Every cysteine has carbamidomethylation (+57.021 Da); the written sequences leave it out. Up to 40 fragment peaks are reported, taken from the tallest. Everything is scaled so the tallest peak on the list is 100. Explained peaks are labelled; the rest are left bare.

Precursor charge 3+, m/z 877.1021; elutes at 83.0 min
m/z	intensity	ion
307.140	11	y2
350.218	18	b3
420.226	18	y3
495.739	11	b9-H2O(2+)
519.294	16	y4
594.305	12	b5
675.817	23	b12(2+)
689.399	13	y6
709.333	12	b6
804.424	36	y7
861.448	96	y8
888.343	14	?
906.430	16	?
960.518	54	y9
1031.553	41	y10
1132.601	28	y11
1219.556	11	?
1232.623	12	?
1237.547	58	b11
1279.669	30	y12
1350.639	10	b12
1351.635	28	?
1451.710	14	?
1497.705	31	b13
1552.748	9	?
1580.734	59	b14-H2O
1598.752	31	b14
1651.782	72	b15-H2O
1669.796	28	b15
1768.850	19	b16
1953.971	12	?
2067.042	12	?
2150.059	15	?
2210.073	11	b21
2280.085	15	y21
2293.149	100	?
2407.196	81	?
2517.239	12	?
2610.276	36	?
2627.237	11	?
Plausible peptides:
1) HVLPM[Oxidation]DPTTNDLFTAVGDGIVLCK (prob. 99%)
Mods: oxidation on M5
Precursor error: -3.2 ppm
Cleavages seen: 14 of 23
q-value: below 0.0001
Order taken from the database: H1-L3, P4-M5, P7-D11, G19-I20, C23-K24

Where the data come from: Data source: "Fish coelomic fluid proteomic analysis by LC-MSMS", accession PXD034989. Digestion protease: trypsin. Acquisition was done on timsTOF Pro.